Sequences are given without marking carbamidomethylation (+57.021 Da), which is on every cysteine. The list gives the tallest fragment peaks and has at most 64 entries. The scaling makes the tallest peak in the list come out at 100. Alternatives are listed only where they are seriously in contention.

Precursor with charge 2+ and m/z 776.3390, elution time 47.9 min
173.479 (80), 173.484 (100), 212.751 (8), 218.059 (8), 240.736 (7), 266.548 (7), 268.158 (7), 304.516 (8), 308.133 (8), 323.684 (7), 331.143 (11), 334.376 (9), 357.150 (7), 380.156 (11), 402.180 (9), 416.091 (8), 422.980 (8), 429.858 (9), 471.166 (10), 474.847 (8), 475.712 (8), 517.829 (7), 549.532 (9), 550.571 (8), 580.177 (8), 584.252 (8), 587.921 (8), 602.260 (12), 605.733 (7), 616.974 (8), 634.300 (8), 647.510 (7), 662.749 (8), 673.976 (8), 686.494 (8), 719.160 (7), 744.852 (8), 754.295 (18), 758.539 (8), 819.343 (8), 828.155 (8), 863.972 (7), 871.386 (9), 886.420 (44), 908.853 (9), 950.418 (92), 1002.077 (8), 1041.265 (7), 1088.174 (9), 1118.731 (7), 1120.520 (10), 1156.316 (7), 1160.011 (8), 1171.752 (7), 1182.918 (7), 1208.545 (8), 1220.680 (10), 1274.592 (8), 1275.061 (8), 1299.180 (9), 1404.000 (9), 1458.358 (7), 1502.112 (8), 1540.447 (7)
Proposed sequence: EAACGLPVSAM(+15.99)CNR
Conf.: low, 60%
Precursor neutral mass: 1550.663 Da
Annotated peaks:
173.479 80 ?
173.484 100 ?
212.751 8 ?
218.059 8 ?
240.736 7 ?
266.548 7 ?
268.158 7 ?
304.516 8 ?
308.133 8 ?
323.684 7 ?
331.143 11 ?
334.376 9 ?
357.150 7 ?
380.156 11 ?
402.180 9 ?
416.091 8 ?
422.980 8 ?
429.858 9 ?
471.166 10 b5-H2O+
474.847 8 ?
475.712 8 y8++
517.829 7 ?
549.532 9 ?
550.571 8 ?
580.177 8 ?
584.252 8 b6-H2O+
587.921 8 ?
602.260 12 b6+
605.733 7 ?
616.974 8 ?
634.300 8 ?
647.510 7 ?
662.749 8 ?
673.976 8 ?
686.494 8 ?
719.160 7 ?
744.852 8 ?
754.295 18 y6+
758.539 8 ?
819.343 8 ?
828.155 8 ?
863.972 7 ?
871.386 9 ?
886.420 44 y8-CH4SO+
908.853 9 ?
950.418 92 y8+
1002.077 8 ?
1041.265 7 ?
1088.174 9 ?
1118.731 7 ?
1120.520 10 y10+
1156.316 7 ?
1160.011 8 ?
1171.752 7 ?
1182.918 7 ?
1208.545 8 ?
1220.680 10 ?
1274.592 8 ?
1275.061 8 ?
1299.180 9 ?
1404.000 9 ?
1458.358 7 ?
1502.112 8 ?
1540.447 7 ?

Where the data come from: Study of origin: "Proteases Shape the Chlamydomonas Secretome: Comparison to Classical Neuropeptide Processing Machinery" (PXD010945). Derived from Chlamydomonas reinhardtii. Experimental condition: material: soluble secretome of mating gametes; extract: SDS-PAGE gel slice, tryptic digest. Peptides were generated by digestion with trypsin. Mass spectrometer: Orbitrap Fusion. Fragmentation method: HCD.